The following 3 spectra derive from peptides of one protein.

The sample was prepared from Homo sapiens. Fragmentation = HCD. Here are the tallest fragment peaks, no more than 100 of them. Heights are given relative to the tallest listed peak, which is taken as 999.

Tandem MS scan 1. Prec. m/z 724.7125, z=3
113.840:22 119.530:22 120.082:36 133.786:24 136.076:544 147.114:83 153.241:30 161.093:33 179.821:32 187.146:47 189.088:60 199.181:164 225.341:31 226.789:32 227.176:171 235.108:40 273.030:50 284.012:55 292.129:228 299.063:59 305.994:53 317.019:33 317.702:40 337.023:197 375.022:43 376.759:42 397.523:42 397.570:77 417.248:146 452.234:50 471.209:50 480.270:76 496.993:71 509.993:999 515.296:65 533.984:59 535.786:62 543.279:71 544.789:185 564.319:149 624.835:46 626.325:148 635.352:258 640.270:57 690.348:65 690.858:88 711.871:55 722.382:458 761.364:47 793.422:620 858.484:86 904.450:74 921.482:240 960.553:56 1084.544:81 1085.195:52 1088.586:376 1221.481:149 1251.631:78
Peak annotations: 120.082 (F immonium), 136.076 (Y immonium), 147.114 (y1), 161.093 (a2), 189.088 (b2), 292.129 (int. YQ), 417.248 (y4), 452.234 (y9-H2O++), 480.270 (b9++), 515.296 (b5), 535.786 (b10-H2O++), 544.789 (b10++), 564.319 (y5), 626.325 (b11++), 635.352 (y6), 690.348 (b12++), 722.382 (y7), 793.422 (y8), 858.484 (b8), 904.450 (y9-NH3), 921.482 (y9), 1084.544 (y10), 1088.586 (b10), 1251.631 (b11)
Rank 1: STVARPVFTEYQASAFGNVK (99%)

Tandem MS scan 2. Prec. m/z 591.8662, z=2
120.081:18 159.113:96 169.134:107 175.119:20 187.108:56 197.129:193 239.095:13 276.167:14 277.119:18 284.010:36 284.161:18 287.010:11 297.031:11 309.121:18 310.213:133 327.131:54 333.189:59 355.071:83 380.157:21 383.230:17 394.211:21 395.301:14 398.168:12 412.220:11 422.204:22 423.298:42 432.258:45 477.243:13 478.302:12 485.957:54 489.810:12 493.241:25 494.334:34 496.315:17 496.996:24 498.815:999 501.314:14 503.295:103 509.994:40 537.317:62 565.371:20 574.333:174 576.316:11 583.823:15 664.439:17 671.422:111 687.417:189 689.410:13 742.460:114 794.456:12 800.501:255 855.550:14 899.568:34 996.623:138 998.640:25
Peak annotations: 159.113 (a2), 169.134 (int. VP-CO), 175.119 (y1), 187.108 (b2), 197.129 (int. VP), 276.167 (y2), 284.161 (b3), 310.213 (int. PVI), 333.189 (y3), 383.230 (b4), 423.298 (int. PVII), 432.258 (y4), 478.302 (b5-H2O), 489.810 (y10-H2O++), 494.334 (int. PVIIA), 496.315 (b5), 498.815 (y10++), 503.295 (y5), 565.371 (int. PVIIAA), 574.333 (y6), 687.417 (y7), 800.501 (y8), 899.568 (y9), 996.623 (y10)
Rank 1: SVPVIIAAVGTR (99%)

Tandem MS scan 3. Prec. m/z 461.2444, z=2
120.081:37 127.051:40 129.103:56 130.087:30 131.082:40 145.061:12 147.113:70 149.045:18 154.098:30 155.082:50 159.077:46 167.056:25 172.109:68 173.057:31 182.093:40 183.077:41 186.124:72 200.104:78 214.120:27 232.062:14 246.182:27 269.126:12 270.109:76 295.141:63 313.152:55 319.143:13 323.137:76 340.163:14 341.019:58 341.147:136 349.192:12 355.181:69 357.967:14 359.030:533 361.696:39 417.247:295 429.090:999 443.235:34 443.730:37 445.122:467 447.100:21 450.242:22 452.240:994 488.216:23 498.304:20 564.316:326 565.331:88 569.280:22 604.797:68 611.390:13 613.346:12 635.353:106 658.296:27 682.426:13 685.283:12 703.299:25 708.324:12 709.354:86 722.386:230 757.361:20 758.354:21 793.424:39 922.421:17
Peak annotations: 120.081 (F immonium), 129.103 (y1-H2O), 130.087 (y1-NH3), 131.082 (int. AS-CO), 147.113 (y1), 159.077 (int. AS), 172.109 (a2), 182.093 (b2-H2O), 183.077 (b2-NH3), 186.124 (int. NV-CO), 200.104 (b2), 214.120 (int. NV), 246.182 (y2), 269.126 (b3-H2O), 270.109 (b3-NH3), 319.143 (int. FGN), 340.163 (b4-H2O), 341.147 (b4-NH3), 361.696 (y7++), 417.247 (y4), 452.240 (p-H2O++), 488.216 (b5-NH3), 564.316 (y5), 635.353 (y6), 658.296 (b7-H2O), 722.386 (y7), 757.361 (b8-H2O), 758.354 (b8-NH3), 793.424 (y8)
Rank 1: QASAFGNVK (99%)

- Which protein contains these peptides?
  Rho-related BTB domain-containing protein 3 (RHOBTB3, O94955).

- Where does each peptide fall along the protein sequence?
  STVARPVFTEYQASAFGNVK (48-67), QASAFGNVK (59-67), SVPVIIAAVGTR (125-136).

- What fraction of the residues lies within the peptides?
  32 of the 611 residues, or 5%.